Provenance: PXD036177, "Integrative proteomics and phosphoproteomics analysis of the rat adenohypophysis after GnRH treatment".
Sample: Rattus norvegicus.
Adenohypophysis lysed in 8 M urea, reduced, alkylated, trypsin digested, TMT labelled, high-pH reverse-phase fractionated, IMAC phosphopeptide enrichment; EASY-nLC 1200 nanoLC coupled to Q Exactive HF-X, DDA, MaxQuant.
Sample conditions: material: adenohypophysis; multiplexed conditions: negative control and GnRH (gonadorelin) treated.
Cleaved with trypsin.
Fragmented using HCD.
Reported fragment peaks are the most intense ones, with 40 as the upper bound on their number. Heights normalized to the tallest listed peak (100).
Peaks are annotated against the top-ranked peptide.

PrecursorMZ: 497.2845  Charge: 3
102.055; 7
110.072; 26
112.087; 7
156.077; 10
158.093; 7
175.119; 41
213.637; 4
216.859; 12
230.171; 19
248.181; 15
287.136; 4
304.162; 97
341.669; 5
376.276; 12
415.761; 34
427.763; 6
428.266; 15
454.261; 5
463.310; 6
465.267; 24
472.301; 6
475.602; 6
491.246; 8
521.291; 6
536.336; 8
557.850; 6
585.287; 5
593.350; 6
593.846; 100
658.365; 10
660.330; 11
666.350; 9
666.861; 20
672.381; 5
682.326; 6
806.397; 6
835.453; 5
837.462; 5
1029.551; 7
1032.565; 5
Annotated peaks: y1 +R 175.119; y2 +E 304.162; y5 +LQD 660.330; b3++ +[TMT6plex]-K[TMT6plex]QD 415.761; b4++ +L 472.301; b5++ +Q 536.336; b6++ +D 593.846; b7++ +E 658.365; y1-NH3 158.093; y2-NH3 287.136; imm(E) 102.055; imm(R-NH3) 112.087; tag ion 230.171
Leading candidate: [TMT6plex]-K[TMT6plex]QDLQDER (very high, 98%)
Calculated mass: 1488.8302 Da
Matched intensity: 59%
Cleavages seen: 5 of 7
Measured neutral mass: 1488.832 Da